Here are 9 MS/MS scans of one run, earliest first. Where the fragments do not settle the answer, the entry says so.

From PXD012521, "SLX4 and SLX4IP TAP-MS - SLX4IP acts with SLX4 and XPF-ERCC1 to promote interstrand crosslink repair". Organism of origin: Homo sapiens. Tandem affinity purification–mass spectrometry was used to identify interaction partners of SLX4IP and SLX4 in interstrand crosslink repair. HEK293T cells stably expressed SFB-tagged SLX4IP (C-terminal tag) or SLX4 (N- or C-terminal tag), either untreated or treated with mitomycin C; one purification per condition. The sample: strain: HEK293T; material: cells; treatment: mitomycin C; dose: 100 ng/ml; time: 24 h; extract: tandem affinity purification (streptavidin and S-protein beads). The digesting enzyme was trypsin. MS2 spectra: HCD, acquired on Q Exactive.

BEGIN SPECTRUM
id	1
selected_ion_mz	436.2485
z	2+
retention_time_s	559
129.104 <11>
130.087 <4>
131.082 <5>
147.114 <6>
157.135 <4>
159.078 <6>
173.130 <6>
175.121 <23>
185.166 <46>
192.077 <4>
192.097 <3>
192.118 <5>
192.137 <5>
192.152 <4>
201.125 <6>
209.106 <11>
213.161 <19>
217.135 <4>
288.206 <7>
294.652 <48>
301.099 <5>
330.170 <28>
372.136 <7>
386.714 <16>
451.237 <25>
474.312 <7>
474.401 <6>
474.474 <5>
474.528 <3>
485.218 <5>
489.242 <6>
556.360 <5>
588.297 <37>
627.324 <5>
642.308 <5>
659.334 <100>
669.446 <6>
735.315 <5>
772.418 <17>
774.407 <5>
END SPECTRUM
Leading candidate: VLAHM[Dioxidation]LR, probability 90%
Mods: dioxidation on M5
Intensity explained: 76%
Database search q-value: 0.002
Measured neutral mass: 870.482 Da
Residues the ladder does not order: none
Peak identities: 175.121 y1; 185.166 a2; 209.106 internal AH; 213.161 b2; 288.206 y2; 294.652 y4++; 301.099 internal HM[Dioxidation]; 330.170 y5++; 372.136 internal AHM[Dioxidation]; 386.714 y6++; 451.237 y3; 485.218 internal LAHM[Dioxidation]; 588.297 y4; 642.308 y5-NH3; 659.334 y5; 772.418 y6

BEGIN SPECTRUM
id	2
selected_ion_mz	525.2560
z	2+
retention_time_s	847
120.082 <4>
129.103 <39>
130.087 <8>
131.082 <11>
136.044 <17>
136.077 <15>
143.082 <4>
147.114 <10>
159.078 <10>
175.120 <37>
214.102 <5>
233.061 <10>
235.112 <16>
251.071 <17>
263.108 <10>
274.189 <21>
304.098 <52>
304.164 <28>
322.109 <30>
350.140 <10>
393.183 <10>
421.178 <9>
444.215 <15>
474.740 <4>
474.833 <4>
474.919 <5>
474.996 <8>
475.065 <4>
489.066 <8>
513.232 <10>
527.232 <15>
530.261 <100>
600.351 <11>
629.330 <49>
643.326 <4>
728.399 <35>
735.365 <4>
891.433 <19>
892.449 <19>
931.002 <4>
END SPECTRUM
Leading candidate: ASM[Dioxidation]VVPEER, probability 90%
Mods: dioxidation on M3
Intensity explained: 67%
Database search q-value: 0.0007
Measured neutral mass: 1048.497 Da
Residues the ladder does not order: A1-S2, P6-E7
Peak identities: 131.082 a2; 159.078 b2; 175.120 y1; 233.061 internal SM[Dioxidation]-H2O; 235.112 internal M[Dioxidation]V-CO; 251.071 internal SM[Dioxidation]; 263.108 internal M[Dioxidation]V; 304.098 b3-H2O; 304.164 y2; 322.109 b3; 350.140 internal SM[Dioxidation]V; 393.183 a4; 421.178 b4; 513.232 y4-NH3; 530.261 y4; 629.330 y5; 728.399 y6; 891.433 y7

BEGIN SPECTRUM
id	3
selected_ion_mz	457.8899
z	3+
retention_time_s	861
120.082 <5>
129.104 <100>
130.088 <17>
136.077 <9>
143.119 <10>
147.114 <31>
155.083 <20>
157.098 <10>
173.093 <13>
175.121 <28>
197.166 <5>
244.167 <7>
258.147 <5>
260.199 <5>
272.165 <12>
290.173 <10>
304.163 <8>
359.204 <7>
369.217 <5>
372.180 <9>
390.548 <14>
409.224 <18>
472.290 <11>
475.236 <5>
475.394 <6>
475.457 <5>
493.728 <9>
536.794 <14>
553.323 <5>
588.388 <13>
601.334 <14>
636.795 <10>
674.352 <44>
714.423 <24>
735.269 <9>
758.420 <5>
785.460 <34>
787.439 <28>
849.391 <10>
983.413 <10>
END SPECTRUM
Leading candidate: VGASAHDDSLEE[Methyl]K, probability 80% or VGASAHDDSLE[Methyl]EK, probability 5%
Measured neutral mass: 1370.648 Da
Peak identities for the first candidate: 129.104 a2; 130.088 y1-NH3; 147.114 y1; 157.098 b2; 272.165 y2-H2O; 290.173 y2; 493.728 y8++; 636.795 y12++; 849.391 y7

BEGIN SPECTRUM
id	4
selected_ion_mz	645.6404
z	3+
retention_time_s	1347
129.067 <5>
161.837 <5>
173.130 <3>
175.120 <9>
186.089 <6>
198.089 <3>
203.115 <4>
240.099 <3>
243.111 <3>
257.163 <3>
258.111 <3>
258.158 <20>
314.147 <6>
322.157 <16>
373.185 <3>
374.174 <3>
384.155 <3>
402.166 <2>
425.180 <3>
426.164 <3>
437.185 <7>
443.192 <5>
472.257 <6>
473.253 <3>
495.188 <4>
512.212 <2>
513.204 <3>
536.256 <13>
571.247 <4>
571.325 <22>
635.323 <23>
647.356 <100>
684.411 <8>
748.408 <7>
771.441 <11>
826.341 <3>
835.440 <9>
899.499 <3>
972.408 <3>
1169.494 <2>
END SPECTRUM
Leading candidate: AGGQEQN[Deamidated]GTQQSIVVDM[Oxidation]R, probability 95%
Mods: deamidation on N7 and oxidation on M17
Intensity explained: 60%
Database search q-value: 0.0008
Measured neutral mass: 1933.899 Da
Residues the ladder does not order: A1-G2, N7-Q10
Peak identities: 129.067 b2; 175.120 y1; 186.089 b3; 243.111 internal GGQ; 258.158 y2-CH4SO; 314.147 b4; 322.157 y2; 373.185 y3-CH4SO; 402.166 internal QN[Deamidated]GT; 425.180 b5-H2O; 426.164 b5-NH3; 437.185 y3; 443.192 b5; 472.257 y4-CH4SO; 473.253 y8-H2O++; 536.256 y4; 571.247 b6; 571.325 y5-CH4SO; 635.323 y5; 684.411 y6-CH4SO; 748.408 y6; 771.441 y7-CH4SO; 826.341 b9-H2O; 835.440 y7; 899.499 y8-CH4SO; 972.408 b10; 1169.494 b12-H2O

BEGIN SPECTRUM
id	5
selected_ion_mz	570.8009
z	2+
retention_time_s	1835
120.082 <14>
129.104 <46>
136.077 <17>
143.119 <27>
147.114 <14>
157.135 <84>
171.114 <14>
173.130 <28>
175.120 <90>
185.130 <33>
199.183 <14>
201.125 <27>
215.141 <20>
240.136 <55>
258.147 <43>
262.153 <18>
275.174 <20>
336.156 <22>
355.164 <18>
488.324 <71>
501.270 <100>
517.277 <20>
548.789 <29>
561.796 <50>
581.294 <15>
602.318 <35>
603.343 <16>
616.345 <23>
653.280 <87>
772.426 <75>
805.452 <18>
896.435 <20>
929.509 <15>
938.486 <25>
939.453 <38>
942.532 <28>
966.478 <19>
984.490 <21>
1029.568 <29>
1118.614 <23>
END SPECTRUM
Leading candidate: AIETTDIISR + a sodium ion in place of a proton (+21.982 Da) (site open), probability 90%
Measured neutral mass: 1139.587 Da
Peak identities: 157.135 a2; 173.130 internal IS-CO; 175.120 y1; 185.130 b2; 201.125 internal IS; 262.153 y2; 336.156 b3; 488.324 y4; 561.796 precursor-H2O++; 653.280 b6; 805.452 y7; 938.486 a9; 939.453 y8-NH3; 966.478 b9

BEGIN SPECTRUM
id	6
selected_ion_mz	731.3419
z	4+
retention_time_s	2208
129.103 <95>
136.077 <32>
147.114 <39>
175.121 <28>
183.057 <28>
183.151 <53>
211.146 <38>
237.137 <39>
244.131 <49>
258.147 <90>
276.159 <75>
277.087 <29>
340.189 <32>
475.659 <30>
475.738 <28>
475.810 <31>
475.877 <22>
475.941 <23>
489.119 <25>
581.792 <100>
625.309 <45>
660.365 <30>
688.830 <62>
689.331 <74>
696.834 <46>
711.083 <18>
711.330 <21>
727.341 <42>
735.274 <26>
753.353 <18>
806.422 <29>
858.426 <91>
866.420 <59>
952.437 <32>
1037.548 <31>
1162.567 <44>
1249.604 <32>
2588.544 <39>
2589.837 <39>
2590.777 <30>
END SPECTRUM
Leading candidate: QWDKVEEM[Oxidation]EPLEPGRDEAATTW[Dioxidation]EK, probability 25% or QW[Oxidation]DKVEEMEPLEPGRDEAATTW[Dioxidation]EK, probability 10%
Measured neutral mass: 2921.338 Da
Peak identities for the first candidate: 129.103 y1-H2O; 147.114 y1; 258.147 y2-H2O; 276.159 y2; 696.834 y12++; 866.420 y15++

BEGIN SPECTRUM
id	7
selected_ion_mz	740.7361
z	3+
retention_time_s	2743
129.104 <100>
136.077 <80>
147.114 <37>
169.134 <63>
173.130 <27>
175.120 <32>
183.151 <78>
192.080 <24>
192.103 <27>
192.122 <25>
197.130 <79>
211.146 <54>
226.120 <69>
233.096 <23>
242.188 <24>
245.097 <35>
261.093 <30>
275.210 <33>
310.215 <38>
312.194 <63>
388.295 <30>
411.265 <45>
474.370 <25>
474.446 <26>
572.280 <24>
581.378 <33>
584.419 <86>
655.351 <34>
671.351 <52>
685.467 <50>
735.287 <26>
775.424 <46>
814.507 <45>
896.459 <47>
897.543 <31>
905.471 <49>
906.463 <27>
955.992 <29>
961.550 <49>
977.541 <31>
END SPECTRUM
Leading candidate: VPITPM[Dioxidation]PQYSIM[Oxidation]ETPVLKK, probability 85%
Mods: dioxidation on M6 and oxidation on M12
Intensity explained: 78%
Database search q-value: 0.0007
Measured neutral mass: 2219.186 Da
Residues the ladder does not order: V1-P2, P5-M6, P7-Q8, Y9-I11, P15-V16
Peak identities: 129.104 y1-H2O; 136.077 immonium Y; 147.114 y1; 169.134 a2; 183.151 internal PI-CO; 197.130 b2; 211.146 internal PI; 226.120 internal PQ; 233.096 internal PM[Dioxidation]-CO; 242.188 internal LK; 261.093 internal PM[Dioxidation]; 275.210 y2; 310.215 b3; 312.194 internal PIT; 388.295 y3; 411.265 b4; 572.280 internal PITPM[Dioxidation]; 584.419 y5; 671.351 b6; 685.467 y6; 775.424 y13++; 814.507 y7; 896.459 b8; 897.543 y8-CH4SO; 905.471 y15++; 955.992 y16++; 961.550 y8

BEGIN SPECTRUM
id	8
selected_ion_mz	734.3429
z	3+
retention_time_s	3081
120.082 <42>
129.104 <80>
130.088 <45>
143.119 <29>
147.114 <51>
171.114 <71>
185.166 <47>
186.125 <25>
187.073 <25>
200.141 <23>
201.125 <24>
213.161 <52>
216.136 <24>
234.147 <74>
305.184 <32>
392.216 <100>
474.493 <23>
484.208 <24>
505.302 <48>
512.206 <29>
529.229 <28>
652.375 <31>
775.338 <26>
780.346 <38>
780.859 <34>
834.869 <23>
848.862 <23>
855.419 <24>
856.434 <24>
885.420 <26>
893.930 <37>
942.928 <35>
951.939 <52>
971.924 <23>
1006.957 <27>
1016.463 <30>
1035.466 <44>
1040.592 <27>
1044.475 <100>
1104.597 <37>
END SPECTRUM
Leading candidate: LGEDNINVVEGNEQFISASK with a calcium ion in place of two protons (+37.947 Da) (unlocalised), probability 90%
Measured neutral mass: 2200.007 Da
Peak identities: 120.082 immonium F; 129.104 y1-H2O; 130.088 y1-NH3; 143.119 a2; 147.114 y1; 171.114 b2; 187.073 internal GE; 201.125 internal IS; 216.136 y2-H2O; 234.147 y2; 305.184 y3; 392.216 y4; 505.302 y5; 512.206 b5-NH3; 529.229 b5; 652.375 y6; 855.419 b8; 885.420 y16-NH3++; 893.930 y16++; 942.928 y17-NH3++; 1006.957 y18-H2O++; 1035.466 y19-H2O++; 1044.475 y19++

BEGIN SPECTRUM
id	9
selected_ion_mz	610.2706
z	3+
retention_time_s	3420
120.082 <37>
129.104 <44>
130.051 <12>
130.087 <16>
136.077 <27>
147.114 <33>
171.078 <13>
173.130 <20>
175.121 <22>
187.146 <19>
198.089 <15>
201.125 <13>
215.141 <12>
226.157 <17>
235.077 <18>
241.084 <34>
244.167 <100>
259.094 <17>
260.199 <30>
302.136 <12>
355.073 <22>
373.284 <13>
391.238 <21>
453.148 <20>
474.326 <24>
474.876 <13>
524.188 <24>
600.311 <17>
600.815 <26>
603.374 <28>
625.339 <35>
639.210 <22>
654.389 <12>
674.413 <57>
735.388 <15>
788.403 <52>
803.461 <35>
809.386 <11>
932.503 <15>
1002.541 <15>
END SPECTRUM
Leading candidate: SM[Oxidation]W[Dioxidation]ADEEEEAETLLK, probability 90%
Mods: oxidation on M2 and dioxidation on W3
Intensity explained: 43%
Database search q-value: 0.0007
Measured neutral mass: 1827.790 Da
Residues the ladder does not order: S1-M2
Peak identities: 129.104 y1-H2O; 130.087 y1-NH3; 147.114 y1; 171.078 b2-CH4SO; 187.146 y3++; 235.077 b2; 260.199 y2; 302.136 internal AET; 373.284 y3; 453.148 b3; 474.326 y4; 524.188 b4; 603.374 y5; 639.210 b5; 674.413 y6; 803.461 y7; 932.503 y8